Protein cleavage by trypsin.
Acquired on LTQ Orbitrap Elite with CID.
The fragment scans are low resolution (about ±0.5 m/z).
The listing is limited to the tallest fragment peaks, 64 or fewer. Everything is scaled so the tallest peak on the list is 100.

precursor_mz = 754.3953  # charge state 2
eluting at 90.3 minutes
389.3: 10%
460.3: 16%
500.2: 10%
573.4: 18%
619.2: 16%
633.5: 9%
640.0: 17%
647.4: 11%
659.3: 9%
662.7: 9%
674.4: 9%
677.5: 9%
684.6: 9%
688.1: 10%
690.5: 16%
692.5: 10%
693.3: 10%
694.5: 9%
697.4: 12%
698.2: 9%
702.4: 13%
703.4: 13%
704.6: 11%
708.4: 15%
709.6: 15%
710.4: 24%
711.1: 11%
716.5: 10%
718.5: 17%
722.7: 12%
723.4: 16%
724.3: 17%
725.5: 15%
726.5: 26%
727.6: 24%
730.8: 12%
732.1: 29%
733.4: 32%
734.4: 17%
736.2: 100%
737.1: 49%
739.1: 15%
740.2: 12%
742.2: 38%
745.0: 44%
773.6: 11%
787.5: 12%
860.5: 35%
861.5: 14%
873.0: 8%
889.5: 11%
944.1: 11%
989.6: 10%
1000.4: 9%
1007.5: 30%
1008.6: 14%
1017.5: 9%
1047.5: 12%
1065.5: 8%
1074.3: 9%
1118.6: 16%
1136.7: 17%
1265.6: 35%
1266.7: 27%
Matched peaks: 389.3 y3, 460.3 y4, 573.4 y5, 702.4 y6, 773.6 y7, 860.5 y8, 1007.5 y9, 1136.7 y10, 1265.6 y11, 633.5 y11^2, 697.4 y12^2, 500.2 b4, 647.4 b5, 1047.5 b9, 989.6 y9-H2O, 619.2 a5, 1118.6 b10 or y10-H2O, 745.0 precursor-H2O^2, 861.5 y8+i, 1008.6 y9+i, 1266.7 y11+i
Interpretation: LQEEFSAELATLR as its M+1 isotope - 0.99
Mods: none
Bonds covered: 10 of 12
Residues the ladder does not order: T11-R13